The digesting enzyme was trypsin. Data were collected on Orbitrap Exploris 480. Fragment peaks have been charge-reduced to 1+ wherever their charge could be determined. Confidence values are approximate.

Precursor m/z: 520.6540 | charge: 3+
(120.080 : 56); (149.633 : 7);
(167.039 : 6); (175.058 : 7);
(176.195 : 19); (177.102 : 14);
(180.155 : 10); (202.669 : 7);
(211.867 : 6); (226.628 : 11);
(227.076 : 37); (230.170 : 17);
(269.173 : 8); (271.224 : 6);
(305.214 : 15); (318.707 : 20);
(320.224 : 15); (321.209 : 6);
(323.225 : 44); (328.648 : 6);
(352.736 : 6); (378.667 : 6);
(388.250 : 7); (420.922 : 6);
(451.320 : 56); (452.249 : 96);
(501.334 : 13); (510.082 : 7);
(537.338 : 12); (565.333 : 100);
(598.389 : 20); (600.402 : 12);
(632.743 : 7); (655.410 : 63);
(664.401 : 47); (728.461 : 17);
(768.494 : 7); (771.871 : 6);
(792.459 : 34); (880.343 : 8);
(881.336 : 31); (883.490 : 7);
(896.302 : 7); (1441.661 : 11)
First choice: [TMTpro]-M[Oxidation]LVQIGFK[TMTpro] - 0.99
Formula: C60[13C]14H124N12[15N]4O17S | Calculated mass: 1558.9402 Da | Precursor mass error: -0.0 ppm | Precursor neutral mass: 1558.940 Da | Order taken from the database: none
Fragment assignments:
imm F 120.080
whole tag 305.214
y1 451.320
b1 452.249
b2-CH4SO 501.334
a2 537.338
b2 565.333
y2 598.389
b3-CH4SO 600.402
y3 655.410
b3 664.401
b4-CH4SO 728.461
y4 768.494
b4 792.459